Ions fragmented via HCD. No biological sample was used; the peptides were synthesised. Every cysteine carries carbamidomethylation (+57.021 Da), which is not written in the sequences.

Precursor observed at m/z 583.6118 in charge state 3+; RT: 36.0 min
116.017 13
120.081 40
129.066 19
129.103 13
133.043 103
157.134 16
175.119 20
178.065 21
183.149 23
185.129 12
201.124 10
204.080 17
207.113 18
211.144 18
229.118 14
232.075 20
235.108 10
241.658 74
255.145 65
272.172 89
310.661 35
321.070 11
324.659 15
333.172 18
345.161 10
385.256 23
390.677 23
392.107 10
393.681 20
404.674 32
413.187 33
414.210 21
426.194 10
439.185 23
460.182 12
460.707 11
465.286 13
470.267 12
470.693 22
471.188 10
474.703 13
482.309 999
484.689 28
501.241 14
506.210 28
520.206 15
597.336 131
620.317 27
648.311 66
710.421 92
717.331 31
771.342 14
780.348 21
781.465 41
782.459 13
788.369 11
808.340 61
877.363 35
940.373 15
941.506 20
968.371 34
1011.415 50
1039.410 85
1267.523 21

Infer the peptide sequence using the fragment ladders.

Charge 3+ and m/z 583.6118 put the neutral mass of the precursor at 1747.814 Da.

The y series is read from the C-terminus and starts from water plus a proton (19.018):
y1 175.119: +156.101 = R
y2 272.172: +97.053 = P
y3 385.256: +113.084 = L/I
y4 482.309: +97.053 = P
y5 597.336: +115.027 = D
y6 710.421: +113.085 = L/I
Gap between the last y ion and the whole peptide (MH+): 1038.40 = a gap of unknown composition

b series | from N-terminus | start H+ (1.007):
b 129.066: +128.059 = a gap that could be Q, or A + G
b 414.210: +285.144 = a gap that could be E + R, or V + W
b 501.241: +87.031 = S
b 648.311: +147.070 = F
b 808.340: +160.029 = C(+57.02)
b 968.371: +160.031 = C(+57.02)
b 1039.410: +71.039 = A
b 1267.523: +228.113 = a gap that could be D + L/I, or E + V, or M + P

Partial sequence: <gap 128.059><gap 285.144>SFCCALDPLPR. Each L may be isoleucine.

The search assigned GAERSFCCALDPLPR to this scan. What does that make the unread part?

Gap 128.059 -> GA (128.059)
Gap 285.144 -> ER (285.144)
Total: 1747.813 Da calculated, 1747.814 Da from the precursor.

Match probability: 0.99
Assigned peaks: 120.081 (immonium F); 129.066 (b2); 133.043 (immonium C(cam)); 157.134 (internal AL-CO); 175.119 (y1); 183.149 (internal PL-CO); 185.129 (internal AL); 201.124 (internal LD-CO); 204.080 (internal CA-CO); 207.113 (internal SF-CO); 211.144 (internal PL); 229.118 (internal LD); 232.075 (internal CA); 235.108 (internal SF); 241.658 (y4++); 255.145 (y2-NH3); 272.172 (y2); 321.070 (internal CC); 324.659 (b6++); 345.161 (internal CAL); 385.256 (y3); 392.107 (internal CCA); 404.674 (b7++); 414.210 (b4); 465.286 (y4-NH3); 482.309 (y4); 484.689 (b8++); 501.241 (b5); 520.206 (b9++); 597.336 (y5); 620.317 (a6); 648.311 (b6); 710.421 (y6); 780.348 (a7); 808.340 (b7); 940.373 (a8); 968.371 (b8); 1011.415 (a9); 1039.410 (b9); 1267.523 (b11)